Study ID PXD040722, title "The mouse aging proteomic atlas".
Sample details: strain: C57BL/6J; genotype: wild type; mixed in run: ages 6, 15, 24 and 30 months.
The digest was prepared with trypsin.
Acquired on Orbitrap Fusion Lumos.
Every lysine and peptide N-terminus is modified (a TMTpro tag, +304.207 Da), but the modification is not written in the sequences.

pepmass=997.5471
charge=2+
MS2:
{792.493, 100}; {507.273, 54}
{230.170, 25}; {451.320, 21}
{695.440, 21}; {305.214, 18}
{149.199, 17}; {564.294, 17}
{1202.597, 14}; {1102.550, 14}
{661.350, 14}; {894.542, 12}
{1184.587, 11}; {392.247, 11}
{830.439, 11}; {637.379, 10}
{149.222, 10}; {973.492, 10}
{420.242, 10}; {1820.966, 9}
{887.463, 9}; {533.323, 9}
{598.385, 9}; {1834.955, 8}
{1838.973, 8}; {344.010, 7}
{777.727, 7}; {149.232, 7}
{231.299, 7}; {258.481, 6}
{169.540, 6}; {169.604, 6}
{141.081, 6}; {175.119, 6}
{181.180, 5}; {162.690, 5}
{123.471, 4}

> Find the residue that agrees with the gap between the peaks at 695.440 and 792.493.
Gap: 97.053 | Match: proline (P) | Residue mass: 97.053

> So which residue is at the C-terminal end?
K = lysine.

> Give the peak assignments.
792.49 (y4); 507.27 (b2); 451.32 (y1); 695.44 (y3); 305.21 (intact tag); 564.29 (b3); 1202.60 (b10); 661.35 (b4); 1184.59 (b10-H2O); 392.25 (b1); 973.49 (b8); 598.39 (y2)

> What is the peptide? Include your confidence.
SDGPPAGSQTPPFK
Reliability: secure

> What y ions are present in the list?
y1, y2, y3 and y4.

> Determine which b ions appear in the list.
b1, b2, b3, b4, b8 and b10.

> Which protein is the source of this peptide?
Phosphatase and actin regulator (Phactr2, Q91VK6), residues 133 to 146.